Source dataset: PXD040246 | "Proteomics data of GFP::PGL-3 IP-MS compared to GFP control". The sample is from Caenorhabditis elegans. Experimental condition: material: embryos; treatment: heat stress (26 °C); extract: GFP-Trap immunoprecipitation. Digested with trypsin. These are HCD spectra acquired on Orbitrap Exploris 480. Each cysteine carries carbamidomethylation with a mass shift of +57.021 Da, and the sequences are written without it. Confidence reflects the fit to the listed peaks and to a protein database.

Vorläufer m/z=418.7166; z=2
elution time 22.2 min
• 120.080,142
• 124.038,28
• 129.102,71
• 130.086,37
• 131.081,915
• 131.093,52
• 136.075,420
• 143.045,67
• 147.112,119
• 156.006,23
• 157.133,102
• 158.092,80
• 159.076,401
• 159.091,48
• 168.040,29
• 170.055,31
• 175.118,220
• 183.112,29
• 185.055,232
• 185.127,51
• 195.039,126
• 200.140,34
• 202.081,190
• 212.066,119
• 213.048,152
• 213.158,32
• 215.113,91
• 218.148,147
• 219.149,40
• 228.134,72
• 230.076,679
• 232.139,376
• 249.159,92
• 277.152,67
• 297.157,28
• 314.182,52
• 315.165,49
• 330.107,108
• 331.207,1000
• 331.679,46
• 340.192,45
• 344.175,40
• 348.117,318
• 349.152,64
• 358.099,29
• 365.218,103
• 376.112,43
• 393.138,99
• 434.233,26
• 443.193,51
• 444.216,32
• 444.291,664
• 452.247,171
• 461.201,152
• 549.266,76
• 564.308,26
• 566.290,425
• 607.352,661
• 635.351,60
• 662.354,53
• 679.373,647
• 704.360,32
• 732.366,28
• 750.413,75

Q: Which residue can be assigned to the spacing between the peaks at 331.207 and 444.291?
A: The gap comes to 113.084. The residue that fits is leucine or isoleucine (L/I), residue mass 113.084.

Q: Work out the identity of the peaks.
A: Y immonium at 136.075; y1-NH3 at 158.092; y1 at 175.118; a2 at 202.081; b2-H2O at 212.066; b2-NH3 at 213.048; int LV at 213.158; y2-NH3 at 215.113; b2 at 230.076; y2 at 232.139; int YL-CO at 249.159; int YL at 277.152; y3-NH3 at 314.182; y3 at 331.207; b3-NH3 at 376.112; b3 at 393.138; y4 at 444.291; y5 at 607.352

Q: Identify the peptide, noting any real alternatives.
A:
  DNYLVGR - 99%

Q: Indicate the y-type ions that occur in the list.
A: y1, y2, y3, y4 and y5.

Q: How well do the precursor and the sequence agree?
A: The calculated m/z is 418.7167, so the error is -0.2 ppm.